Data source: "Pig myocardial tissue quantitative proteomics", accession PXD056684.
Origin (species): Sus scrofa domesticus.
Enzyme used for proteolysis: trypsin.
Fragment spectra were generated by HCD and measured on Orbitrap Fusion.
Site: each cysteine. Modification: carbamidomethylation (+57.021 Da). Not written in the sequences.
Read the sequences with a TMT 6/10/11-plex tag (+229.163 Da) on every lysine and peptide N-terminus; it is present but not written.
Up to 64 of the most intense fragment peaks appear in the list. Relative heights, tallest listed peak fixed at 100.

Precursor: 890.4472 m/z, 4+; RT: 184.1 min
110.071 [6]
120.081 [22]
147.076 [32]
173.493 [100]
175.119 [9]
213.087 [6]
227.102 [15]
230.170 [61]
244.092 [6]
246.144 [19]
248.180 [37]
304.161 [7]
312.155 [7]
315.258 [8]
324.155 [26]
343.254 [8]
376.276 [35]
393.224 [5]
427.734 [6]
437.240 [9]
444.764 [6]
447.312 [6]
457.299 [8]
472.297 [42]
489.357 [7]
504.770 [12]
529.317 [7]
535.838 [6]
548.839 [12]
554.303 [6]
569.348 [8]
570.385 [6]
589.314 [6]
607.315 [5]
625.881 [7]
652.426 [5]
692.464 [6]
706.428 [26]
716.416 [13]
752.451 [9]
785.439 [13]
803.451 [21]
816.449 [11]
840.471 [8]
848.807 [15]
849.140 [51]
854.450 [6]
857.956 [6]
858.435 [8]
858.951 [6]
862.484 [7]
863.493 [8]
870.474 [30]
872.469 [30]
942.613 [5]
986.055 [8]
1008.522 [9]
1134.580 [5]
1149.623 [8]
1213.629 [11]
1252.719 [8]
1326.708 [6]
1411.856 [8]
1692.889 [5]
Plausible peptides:
* IEPFSSPPELPDVM[Oxidation]KPQDSGSSANEQAVQ | 90%
Chemical formula: C148[13C]8H246N36[15N]2O54S; Monoisotopic mass: 3557.7601 Da; Precursor mass error: -0.1 ppm; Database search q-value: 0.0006
Fragment annotation:
120.081,Imm-F
147.076,y1
230.170,whole tag
246.144,y2
312.155,internal-PDV
315.258,a1
324.155,internal-PPE
343.254,b1
437.240,internal-PPEL
472.297,b2
569.348,b3
716.416,b4
785.439,b5-H2O
803.451,b5
816.449,internal-PDVM[Oxidation]K
872.469,b6-H2O
1213.629,b9
1326.708,b10